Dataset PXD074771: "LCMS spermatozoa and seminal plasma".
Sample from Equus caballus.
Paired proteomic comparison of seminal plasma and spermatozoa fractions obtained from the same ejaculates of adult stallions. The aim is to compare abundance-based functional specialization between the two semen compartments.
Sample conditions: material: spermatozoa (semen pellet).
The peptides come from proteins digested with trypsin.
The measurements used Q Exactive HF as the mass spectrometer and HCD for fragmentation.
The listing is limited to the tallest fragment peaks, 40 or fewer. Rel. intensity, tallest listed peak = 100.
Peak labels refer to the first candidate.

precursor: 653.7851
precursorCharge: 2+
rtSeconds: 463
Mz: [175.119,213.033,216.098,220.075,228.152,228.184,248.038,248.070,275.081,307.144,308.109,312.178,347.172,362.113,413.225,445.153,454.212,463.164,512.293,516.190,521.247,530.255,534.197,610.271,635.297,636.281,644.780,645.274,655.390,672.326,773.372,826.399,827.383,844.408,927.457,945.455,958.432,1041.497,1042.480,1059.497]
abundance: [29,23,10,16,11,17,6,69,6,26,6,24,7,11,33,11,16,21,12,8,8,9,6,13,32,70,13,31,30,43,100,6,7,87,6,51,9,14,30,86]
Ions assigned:
- y1, 175.119
- internal NT, 216.098
- a2, 220.075
- b2, 248.070
- internal C[Carbamidomethyl]N, 275.081
- y2, 312.178
- b3, 362.113
- y3, 413.225
- b4-18, 445.153
- b4, 463.164
- y4, 512.293
- b5-18, 516.190
- y9-18^2+, 521.247
- y9^2+, 530.255
- b5, 534.197
- y10^2+, 610.271
- precursor-18^2+, 644.780
- precursor-17^2+, 645.274
- y5, 672.326
- y6, 773.372
- y7-18, 826.399
- y7-17, 827.383
- y7, 844.408
- y8, 945.455
- y9-18, 1041.497
- y9-17, 1042.480
- y9, 1059.497
Best candidate: SC[Carbamidomethyl]NTATC[Carbamidomethyl]VTHR
Estimated probability: 99%
Competing matches: none close
Molecular formula: C49H83N19O19S2 | Monoisotopic mass: 1305.5554 Da | Bond coverage: 10 of 10 | Order not fixed by the main ion series: none